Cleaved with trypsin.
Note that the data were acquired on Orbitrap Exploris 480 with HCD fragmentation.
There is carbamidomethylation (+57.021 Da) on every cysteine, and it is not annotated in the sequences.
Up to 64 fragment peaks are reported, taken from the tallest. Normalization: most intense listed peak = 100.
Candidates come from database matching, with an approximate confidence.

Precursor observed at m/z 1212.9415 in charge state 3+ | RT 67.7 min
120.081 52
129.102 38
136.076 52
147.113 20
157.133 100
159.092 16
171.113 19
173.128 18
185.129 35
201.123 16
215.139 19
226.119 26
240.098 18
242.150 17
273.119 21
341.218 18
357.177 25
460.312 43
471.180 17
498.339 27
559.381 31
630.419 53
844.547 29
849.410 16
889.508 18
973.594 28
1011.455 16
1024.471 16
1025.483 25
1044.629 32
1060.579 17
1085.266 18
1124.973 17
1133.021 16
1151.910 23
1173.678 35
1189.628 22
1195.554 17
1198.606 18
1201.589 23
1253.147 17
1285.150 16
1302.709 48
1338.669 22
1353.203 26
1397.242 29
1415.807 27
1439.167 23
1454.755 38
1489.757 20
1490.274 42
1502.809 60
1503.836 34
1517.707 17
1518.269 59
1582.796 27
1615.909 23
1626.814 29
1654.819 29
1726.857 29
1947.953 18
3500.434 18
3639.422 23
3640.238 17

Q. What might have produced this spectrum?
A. AIGSGSEGADSSLQEQFNKDLSLEEAETIAVSILK - firm, 99%

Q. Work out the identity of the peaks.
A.
imm F: 120.081
y1-H2O: 129.102
y1: 147.113
a2: 157.133
internal-IG: 171.113
internal-SL-CO: 173.128
b2: 185.129
internal-SL: 201.123
internal-TI: 215.139
b3: 242.150
y4: 460.312
y5: 559.381
y6: 630.419
y8: 844.547
y9: 973.594
b20^2: 1011.455
y10: 1044.629
y19^2: 1060.579
y11: 1173.678
y22^2: 1253.147
y12: 1302.709
y24^2: 1353.203
y13: 1415.807
b28-NH3^2: 1439.167
y27^2: 1489.757
y14: 1502.809
y28^2: 1518.269
y29^2: 1582.796
y15: 1615.909
y31^2: 1654.819
y33^2: 1726.857

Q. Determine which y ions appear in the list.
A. y1, y4, y5, y6, y8, y9, y10, y11, y12, y13, y14, y15, y19, y22, y24, y27, y28, y29, y31 and y33.

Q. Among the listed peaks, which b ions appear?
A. b2, b3 and b20.